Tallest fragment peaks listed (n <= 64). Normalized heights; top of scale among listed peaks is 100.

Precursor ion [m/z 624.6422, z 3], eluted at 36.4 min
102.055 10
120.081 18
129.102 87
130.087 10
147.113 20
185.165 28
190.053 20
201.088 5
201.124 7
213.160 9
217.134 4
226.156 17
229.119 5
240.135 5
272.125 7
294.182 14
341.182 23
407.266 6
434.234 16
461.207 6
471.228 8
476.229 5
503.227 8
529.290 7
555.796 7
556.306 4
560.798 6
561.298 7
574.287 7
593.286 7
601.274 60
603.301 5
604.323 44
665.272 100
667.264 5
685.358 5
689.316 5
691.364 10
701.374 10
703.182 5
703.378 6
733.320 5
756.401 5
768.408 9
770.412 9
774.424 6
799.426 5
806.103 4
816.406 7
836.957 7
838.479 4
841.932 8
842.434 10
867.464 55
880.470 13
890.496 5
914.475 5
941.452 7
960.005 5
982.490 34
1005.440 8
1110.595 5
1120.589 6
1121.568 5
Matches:
- (ac)-M(ox)FGRDPKDPFSEIFK (confidence 99%)
PTMs: acetylation on the N-terminus and oxidation on M1
Formula: C86H126N20O25S
Bond coverage: 9 of 14
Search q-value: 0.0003
From protein: Heat shock protein Hsp20 (hsp20, Q6LZE5)
Taxon: Methanococcus maripaludis
Neutral mass: 1870.905 Da
Order taken from the database: F2-D5, F10-E12
Identified fragments: 147.113 (y1); 294.182 (y2); 407.266 (y3); 770.412 (y6); 867.464 (y7); 434.234 (y7++); 982.490 (y8); 1110.595 (y9); 555.796 (y9++); 604.323 (y10++); 841.932 (y14++); 190.053 (b1); 665.272 (b5); 1005.440 (b8); 503.227 (b8++); 733.320 (b12++); 129.102 (y1-H2O); 130.087 (y1-NH3); 601.274 (b5-CH4SO); 941.452 (b8-CH4SO); 226.156 (internal PK); 341.182 (internal DPK); 461.207 (internal PFSE); 476.229 (internal FGRD); 574.287 (internal PFSEI); 102.055 (immonium E); 120.081 (immonium F); 842.434 (y14++ isotope)

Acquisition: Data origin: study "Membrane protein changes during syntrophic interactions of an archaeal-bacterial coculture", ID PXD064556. Species in the dataset: Nitratidesulfovibrio vulgaris str. Hildenborough and Methanococcus maripaludis S2. Experimental condition: treatment: monoculture; material: whole cells; medium: CCMA medium, anaerobic, 37 °C; time: stationary phase. The proteins had been digested by trypsin. Acquired on Orbitrap Exploris 480 with HCD.